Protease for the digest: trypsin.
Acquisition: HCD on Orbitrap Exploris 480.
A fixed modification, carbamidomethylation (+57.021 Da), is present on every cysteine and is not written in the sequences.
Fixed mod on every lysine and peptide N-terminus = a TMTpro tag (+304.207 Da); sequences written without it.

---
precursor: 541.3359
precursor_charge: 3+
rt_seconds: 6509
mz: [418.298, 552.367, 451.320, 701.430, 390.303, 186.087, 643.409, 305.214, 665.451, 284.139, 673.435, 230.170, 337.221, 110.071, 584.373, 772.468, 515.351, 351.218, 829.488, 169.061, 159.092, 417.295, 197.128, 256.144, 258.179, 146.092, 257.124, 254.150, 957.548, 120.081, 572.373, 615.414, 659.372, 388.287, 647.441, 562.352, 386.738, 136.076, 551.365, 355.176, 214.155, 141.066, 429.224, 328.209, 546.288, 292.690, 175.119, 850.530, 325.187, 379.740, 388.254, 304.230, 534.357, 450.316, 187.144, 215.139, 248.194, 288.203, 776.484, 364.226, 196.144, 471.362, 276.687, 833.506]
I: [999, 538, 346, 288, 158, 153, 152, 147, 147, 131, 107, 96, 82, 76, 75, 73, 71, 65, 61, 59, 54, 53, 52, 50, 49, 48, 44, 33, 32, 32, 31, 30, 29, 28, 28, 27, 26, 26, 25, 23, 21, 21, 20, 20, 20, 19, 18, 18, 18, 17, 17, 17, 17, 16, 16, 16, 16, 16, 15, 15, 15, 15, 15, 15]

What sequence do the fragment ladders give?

The precursor at m/z 541.3359 with charge 3+ has a neutral mass of 1620.986 Da.

Reading the y ions from the C-terminus, with water plus a proton (19.018) as the start:
y1 451.320: +432.302 = K(+304.21)
y2 552.367: +101.047 = T
y3 665.451: +113.084 = L/I
y5 850.530: +185.079 = tentatively A + N, or G + Q, order unknown
MH+ - last y ion: 771.46 = a stretch of undetermined residues

The b ions, taken from the N-terminus, build up from a proton (1.007):
b1 418.298: +417.291 = L/I with the terminal +304.21
b2 515.351: +97.053 = P
b3 701.430: +186.079 = W
b4 772.468: +71.038 = A
b5 829.488: +57.020 = G
b6 957.548: +128.060 = Q
What is left from the last b ion to MH+ less water: 646.43 = a stretch of undetermined residues

The peptide comes out as LPWAGQLTK, calculated mass 1620.985 Da. The mass differences alone cannot distinguish L from I.

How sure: very strong
Ion assignments:
ion	m/z
imm W	159.092
int GQ	186.087
int LT-CO	187.144
int LT-H2O	197.128
int LT	215.139
int PW-CO	256.144
int AGQ	257.124
y2²⁺	276.687
int PW	284.139
cleaved tag	305.214
int PWA	355.176
y4-H2O²⁺	388.254
a1	390.303
b1	418.298
y1	451.320
b2	515.351
y2-H2O	534.357
y2	552.367
y3-H2O	647.441
y3	665.451
a3	673.435
b3	701.430
b4	772.468
y4-NH3	776.484
b5	829.488
y5-NH3	833.506
y5	850.530
b6	957.548